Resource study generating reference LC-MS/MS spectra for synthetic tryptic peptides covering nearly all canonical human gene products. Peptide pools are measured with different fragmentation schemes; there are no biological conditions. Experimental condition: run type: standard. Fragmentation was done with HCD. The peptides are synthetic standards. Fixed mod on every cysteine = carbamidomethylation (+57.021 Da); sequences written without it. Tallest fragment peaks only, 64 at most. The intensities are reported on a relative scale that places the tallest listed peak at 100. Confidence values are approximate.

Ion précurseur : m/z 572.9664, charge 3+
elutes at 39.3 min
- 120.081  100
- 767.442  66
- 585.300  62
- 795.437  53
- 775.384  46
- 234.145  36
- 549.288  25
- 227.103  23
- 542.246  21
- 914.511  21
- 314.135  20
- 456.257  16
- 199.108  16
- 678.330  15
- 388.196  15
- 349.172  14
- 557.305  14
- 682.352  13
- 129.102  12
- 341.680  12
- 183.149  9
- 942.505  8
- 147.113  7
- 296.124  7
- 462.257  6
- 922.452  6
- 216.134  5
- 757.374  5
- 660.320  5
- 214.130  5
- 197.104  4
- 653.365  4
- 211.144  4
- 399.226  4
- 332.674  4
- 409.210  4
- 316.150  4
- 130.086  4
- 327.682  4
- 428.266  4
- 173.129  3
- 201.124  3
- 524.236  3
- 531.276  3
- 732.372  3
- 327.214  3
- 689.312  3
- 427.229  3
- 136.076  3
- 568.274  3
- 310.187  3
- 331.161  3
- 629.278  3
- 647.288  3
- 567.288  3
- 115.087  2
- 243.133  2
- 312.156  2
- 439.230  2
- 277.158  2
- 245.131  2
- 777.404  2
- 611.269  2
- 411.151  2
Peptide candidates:
1. GRLEEPLFPESLDSK	confident
Mods: none | Chemical formula: C76H121N19O26 | Error: +2.5 ppm | Matched intensity: 93% | Cleavages seen: 13 of 14
Peak identities: 120.081 (imm F), 767.442 (a7+), 585.300 (b5+), 795.437 (b7+), 775.384 (y7+), 234.145 (y2+), 549.288 (y5+), 227.103 (internal-EP), 542.246 (internal-PESLD), 914.511 (a8+), 314.135 (internal-PES), 456.257 (b4+), 199.108 (internal-EP-CO), 678.330 (y6+), 388.196 (y7++), 349.172 (y3+), 557.305 (a5+), 682.352 (b6+), 129.102 (y1-H2O+), 341.680 (b6++), 183.149 (internal-PL-CO), 942.505 (b8+), 147.113 (y1+), 296.124 (internal-PES-H2O), 462.257 (y4+), 922.452 (y8+), 216.134 (y2-H2O+), 757.374 (y7-H2O+), 660.320 (y6-H2O+), 214.130 (b2+), 197.104 (b2-NH3+), 211.144 (internal-PL), 332.674 (b6-H2O++), 316.150 (internal-SLD), 130.086 (y1-NH3+), 173.129 (internal-SL-CO), 201.124 (internal-SL), 531.276 (y5-H2O+), 327.214 (b3+), 568.274 (b5-NH3+), 310.187 (b3-NH3+), 331.161 (y3-H2O+), 629.278 (internal-PESLDS), 567.288 (precursor-NH3+++), 243.133 (internal-LE), 439.230 (b4-NH3+), 245.131 (internal-FP)